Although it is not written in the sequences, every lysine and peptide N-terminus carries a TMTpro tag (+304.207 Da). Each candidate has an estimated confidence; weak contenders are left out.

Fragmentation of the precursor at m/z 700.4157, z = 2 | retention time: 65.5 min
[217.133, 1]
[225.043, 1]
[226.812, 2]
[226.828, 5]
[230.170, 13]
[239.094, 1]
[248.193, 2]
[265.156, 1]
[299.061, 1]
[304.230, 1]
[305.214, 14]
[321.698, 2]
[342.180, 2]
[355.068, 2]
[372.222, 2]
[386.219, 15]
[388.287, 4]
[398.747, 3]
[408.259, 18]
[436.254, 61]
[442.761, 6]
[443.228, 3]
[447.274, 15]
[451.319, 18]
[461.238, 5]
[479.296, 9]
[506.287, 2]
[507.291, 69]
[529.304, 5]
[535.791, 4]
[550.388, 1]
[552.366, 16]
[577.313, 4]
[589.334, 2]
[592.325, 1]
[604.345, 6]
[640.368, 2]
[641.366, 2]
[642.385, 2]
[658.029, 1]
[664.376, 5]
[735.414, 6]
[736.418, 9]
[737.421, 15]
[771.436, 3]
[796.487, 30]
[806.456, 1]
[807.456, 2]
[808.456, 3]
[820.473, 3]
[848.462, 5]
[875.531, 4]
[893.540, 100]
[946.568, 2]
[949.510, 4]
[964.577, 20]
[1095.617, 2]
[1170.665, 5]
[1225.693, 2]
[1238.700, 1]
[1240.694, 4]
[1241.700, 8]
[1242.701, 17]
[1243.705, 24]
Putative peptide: MAPPFTK
Confidence: 0.95
Modifications: only the fixed ones
Monoisotopic mass: 1398.8190 Da
Precursor mass error: -1.6 ppm
Share of listed intensity explained: 67%
Bonds covered: 5 of 6
Precursor neutral mass: 1398.817 Da
Residues whose order the peaks leave open: P4-F5
Assignments:
[217.133, 1] none
[225.043, 1] none
[226.812, 2] none
[226.828, 5] none
[230.170, 13] none
[239.094, 1] none
[248.193, 2] none
[265.156, 1] none
[299.061, 1] none
[304.230, 1] none
[305.214, 14] intact tag
[321.698, 2] none
[342.180, 2] internal-PPF
[355.068, 2] none
[372.222, 2] none
[386.219, 15] none
[388.287, 4] none
[398.747, 3] y4 2+
[408.259, 18] a1
[436.254, 61] b1
[442.761, 6] none
[443.228, 3] internal-PPFT
[447.274, 15] y5 2+
[451.319, 18] y1
[461.238, 5] none
[479.296, 9] a2
[506.287, 2] none
[507.291, 69] b2
[529.304, 5] none
[535.791, 4] none
[550.388, 1] none
[552.366, 16] y2
[577.313, 4] none
[589.334, 2] none
[592.325, 1] none
[604.345, 6] b3
[640.368, 2] none
[641.366, 2] none
[642.385, 2] none
[658.029, 1] none
[664.376, 5] none
[735.414, 6] none
[736.418, 9] none
[737.421, 15] none
[771.436, 3] none
[796.487, 30] y4
[806.456, 1] none
[807.456, 2] none
[808.456, 3] none
[820.473, 3] a5
[848.462, 5] b5
[875.531, 4] y5-H2O
[893.540, 100] y5
[946.568, 2] y6-H2O
[949.510, 4] b6
[964.577, 20] y6
[1095.617, 2] none
[1170.665, 5] none
[1225.693, 2] none
[1238.700, 1] none
[1240.694, 4] none
[1241.700, 8] none
[1242.701, 17] none
[1243.705, 24] none

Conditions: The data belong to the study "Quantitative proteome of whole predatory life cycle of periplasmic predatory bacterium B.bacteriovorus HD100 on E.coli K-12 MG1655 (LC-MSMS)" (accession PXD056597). Species: Bdellovibrio bacteriovorus HD100. The sample: strain: HD100 and K-12 MG1655; material: cell pellet; genotype: wild type; medium: Ca/HEPES buffer. Digest: trypsin. MS/MS acquired on Orbitrap Fusion Lumos.